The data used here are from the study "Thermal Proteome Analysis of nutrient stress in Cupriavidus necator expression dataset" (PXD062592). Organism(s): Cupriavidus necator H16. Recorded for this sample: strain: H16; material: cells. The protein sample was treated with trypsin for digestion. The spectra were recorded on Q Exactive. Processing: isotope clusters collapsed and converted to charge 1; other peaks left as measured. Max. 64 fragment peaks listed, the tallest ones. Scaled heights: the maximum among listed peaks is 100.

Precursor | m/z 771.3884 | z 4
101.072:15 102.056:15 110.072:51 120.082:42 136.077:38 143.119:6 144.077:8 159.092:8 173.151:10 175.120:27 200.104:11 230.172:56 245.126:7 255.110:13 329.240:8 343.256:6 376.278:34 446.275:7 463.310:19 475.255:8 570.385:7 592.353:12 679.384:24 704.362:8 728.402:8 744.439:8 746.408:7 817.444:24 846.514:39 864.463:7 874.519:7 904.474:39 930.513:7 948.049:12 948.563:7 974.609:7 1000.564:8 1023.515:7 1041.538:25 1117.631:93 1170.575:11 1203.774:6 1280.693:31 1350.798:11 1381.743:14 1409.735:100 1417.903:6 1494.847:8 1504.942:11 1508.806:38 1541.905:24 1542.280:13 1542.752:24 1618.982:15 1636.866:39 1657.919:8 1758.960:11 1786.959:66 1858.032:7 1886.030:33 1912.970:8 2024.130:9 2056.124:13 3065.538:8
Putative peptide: [+229.1629]-K[+229.1629]GSDGVDYEVQFEEHSLEEIASR (99%)
Modified residues: a TMT 6/10/11-plex tag on the N-terminus and a TMT 6/10/11-plex tag on K1; Elemental formula: C128[13C]8H210N32[15N]2O47; Monoisotopic mass: 3081.5297 Da; Taxon: Cupriavidus necator; Observed mass: 3081.524 Da
Matched peaks: 175.120 [y1] | 446.275 [y4] | 704.362 [y6] | 817.444 [y7] | 904.474 [y8] | 1041.538 [y9] | 1170.575 [y10] | 846.514 [b4] | 1117.631 [b7] | 1280.693 [b8] | 1409.735 [b9] | 1508.806 [b10] | 1636.866 [b11] | 1912.970 [b13] | 245.126 [y2-NH3] | 1381.743 [a9] | 101.072 [immonium Q] | 102.056 [immonium E] | 110.072 [immonium H] | 120.082 [immonium F] | 136.077 [immonium Y] | 230.172 [whole tag]